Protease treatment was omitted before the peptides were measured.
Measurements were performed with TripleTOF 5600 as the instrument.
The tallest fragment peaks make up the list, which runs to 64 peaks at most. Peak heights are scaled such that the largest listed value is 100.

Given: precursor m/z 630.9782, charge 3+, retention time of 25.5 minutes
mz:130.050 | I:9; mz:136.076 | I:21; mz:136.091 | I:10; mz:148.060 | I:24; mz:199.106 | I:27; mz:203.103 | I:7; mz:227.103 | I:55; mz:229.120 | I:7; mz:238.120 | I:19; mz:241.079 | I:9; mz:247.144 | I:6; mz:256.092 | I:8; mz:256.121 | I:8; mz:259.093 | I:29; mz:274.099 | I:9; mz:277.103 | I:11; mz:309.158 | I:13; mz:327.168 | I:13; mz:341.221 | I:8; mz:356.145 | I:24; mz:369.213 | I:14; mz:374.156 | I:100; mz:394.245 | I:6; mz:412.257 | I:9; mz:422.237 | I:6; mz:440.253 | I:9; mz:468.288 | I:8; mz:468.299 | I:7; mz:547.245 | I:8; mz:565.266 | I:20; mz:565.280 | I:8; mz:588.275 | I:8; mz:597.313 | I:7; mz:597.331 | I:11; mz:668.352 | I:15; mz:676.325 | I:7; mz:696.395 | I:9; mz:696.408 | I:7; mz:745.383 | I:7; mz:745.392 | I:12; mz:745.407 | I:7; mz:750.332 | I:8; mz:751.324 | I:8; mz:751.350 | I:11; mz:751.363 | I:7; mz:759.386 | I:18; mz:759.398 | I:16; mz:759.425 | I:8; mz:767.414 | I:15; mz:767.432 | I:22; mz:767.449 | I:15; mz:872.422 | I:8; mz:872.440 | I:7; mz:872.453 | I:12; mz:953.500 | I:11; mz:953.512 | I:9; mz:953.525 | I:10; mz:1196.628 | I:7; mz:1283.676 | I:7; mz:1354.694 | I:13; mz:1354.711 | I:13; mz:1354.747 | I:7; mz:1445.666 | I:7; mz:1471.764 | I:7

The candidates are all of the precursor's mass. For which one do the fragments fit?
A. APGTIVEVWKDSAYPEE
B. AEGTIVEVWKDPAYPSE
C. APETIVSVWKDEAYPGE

Choose A, APGTIVEVWKDSAYPEE. Ion matches (b and y): 13 for A, 2 for B and 2 for C.

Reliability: 99%
Interpreted peaks:
| m/z | ion |
|---|---|
| 130.050 | y1-H2O |
| 136.076 | imm. Y |
| 148.060 | y1 |
| 199.106 | int. PE-CO |
| 227.103 | int. PE |
| 229.120 | int. VE |
| 256.092 | int. DSA-H2O |
| 259.093 | y2-H2O |
| 274.099 | int. DSA |
| 277.103 | y2 |
| 309.158 | b4-H2O |
| 327.168 | b4 |
| 356.145 | y3-H2O |
| 369.213 | int. PGTI |
| 374.156 | y3 |
| 412.257 | a5 |
| 422.237 | b5-H2O |
| 440.253 | b5 |
| 468.288 | int. PGTIV |
| 597.331 | int. PGTIVE |
| 668.352 | b7 |
| 759.386 | b14²⁺ |
| 767.432 | b8 |
| 872.440 | b16²⁺ |
| 953.512 | b9 |
| 1196.628 | b11 |
| 1283.676 | b12 |
| 1354.694 | b13 |